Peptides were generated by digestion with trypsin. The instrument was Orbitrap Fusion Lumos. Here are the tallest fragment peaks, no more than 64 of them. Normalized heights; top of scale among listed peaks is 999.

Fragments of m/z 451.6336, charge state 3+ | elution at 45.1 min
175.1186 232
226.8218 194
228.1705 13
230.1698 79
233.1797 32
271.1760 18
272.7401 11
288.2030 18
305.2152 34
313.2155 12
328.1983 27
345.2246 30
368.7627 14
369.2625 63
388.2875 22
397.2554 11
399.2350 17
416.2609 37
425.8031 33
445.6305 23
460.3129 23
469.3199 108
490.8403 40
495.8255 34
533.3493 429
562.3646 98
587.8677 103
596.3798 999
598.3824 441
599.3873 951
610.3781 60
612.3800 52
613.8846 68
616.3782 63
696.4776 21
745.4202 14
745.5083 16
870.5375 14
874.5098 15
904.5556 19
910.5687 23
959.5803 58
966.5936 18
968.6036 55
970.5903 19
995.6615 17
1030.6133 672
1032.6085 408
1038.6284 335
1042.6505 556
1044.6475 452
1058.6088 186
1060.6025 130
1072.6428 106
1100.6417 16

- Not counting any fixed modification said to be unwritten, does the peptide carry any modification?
  Yes, as follows: a TMTpro tag on the N-terminus and a TMTpro tag on K1.

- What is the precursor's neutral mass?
  Neutral mass = 3 × (m/z − 1.00728) = 1351.879 Da.

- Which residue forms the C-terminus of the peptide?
  Arginine, written R.

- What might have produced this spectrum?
    (tmtpro)-K(tmtpro)ISAGIR: confident, 99%

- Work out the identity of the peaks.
  y1 175.1186
y2-NH3 271.1760
y2 288.2030
tag ion 305.2152
y3-NH3 328.1983
y3 345.2246
b1 2+ 369.2625
y4-NH3 399.2350
y4 416.2609
b2 2+ 425.8031
p-H2O 3+ 445.6305
b3-H2O 2+ 460.3129
b3 2+ 469.3199
b5 2+ 533.3493
y6 616.3782

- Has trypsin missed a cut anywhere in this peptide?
  Cleavage did not occur after K1; the total is 1.

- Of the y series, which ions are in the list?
  y1, y2, y3, y4 and y6.

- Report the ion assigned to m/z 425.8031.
  The identity of the m/z 425.8031 peak is b2 2+: the first 2 residues (KI), charge 2+.